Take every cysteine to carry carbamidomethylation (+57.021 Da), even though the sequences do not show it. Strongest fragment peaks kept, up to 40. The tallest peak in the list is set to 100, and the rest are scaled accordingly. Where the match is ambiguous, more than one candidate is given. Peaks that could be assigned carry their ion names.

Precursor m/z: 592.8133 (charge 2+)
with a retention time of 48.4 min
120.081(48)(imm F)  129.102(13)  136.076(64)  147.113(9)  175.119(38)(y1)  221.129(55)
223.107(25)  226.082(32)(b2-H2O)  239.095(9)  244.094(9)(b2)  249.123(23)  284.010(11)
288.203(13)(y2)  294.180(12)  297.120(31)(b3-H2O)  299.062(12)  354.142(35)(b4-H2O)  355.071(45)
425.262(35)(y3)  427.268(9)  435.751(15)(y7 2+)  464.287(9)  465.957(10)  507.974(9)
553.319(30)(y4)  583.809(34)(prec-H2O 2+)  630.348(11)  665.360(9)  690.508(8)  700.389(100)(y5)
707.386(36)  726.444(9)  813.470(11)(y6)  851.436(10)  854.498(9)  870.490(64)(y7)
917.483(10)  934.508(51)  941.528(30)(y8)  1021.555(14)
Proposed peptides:
#1 Q[Deamidated]NAGLFQHLR: 75%
#2 QN[Deamidated]AGLFQHLR: 25%
Species: Homo sapiens
Observed mass: 1183.612 Da

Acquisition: Sample: Homo sapiens. Fragmentation was carried out by HCD.